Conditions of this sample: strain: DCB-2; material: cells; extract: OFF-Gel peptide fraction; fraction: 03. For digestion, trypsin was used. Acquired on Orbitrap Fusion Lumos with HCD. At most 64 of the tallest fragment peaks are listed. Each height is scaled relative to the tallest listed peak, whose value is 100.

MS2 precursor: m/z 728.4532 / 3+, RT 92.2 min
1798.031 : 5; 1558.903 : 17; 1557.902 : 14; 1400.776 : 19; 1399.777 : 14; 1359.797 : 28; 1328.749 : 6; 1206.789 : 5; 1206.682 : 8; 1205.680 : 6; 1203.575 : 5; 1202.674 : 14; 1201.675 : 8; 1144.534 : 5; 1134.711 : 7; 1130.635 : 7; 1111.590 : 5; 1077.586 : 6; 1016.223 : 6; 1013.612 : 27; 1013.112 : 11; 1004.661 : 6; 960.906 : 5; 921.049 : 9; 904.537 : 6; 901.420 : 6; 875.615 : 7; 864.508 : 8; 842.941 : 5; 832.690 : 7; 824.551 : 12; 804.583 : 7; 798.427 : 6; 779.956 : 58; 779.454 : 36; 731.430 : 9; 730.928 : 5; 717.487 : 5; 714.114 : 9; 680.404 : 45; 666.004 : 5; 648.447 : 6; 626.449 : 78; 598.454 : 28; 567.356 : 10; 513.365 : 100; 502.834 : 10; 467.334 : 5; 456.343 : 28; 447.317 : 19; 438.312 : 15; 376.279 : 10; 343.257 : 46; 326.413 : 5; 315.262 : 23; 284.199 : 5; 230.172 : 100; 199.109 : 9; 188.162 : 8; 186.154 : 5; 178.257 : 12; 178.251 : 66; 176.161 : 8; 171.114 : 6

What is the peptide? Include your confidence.
(+229.16)-ILGIPTPEEEAK(+229.16)AK(+229.16)
Conf.: firm, 99%

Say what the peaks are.
internal LG = 171.114, internal PT = 199.109, tag ion = 230.172, internal LGI = 284.199, a1 = 315.262, b1 = 343.257, y1 = 376.279, y4++ = 438.312, y2 = 447.317, b2 = 456.343, y5++ = 502.834, b3 = 513.365, y6++ = 567.356, a4 = 598.454, b4 = 626.449, y8++ = 680.404, y9++ = 730.928, y9++ 13C = 731.430, y10++ = 779.454, y10++ 13C = 779.956, y3 = 804.583, b6 = 824.551, y12++ = 864.508, y4 = 875.615, b13++ = 904.537, y13++ = 921.049, y5 = 1004.661, y8 = 1359.797, y10 = 1557.902, y10 13C = 1558.903

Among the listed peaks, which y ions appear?
y1, y2, y3, y4, y5, y6, y8, y9, y10, y12 and y13.

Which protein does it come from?
Methylenetetrahydrofolate reductase (Dhaf_0077, B8FY41), residues 504 to 517.

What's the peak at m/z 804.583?
The peak at m/z 804.583 is the ion y3, which here means the last 3 residues (KAK), charge 1+.

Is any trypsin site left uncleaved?
1, on the C-terminal side of K12.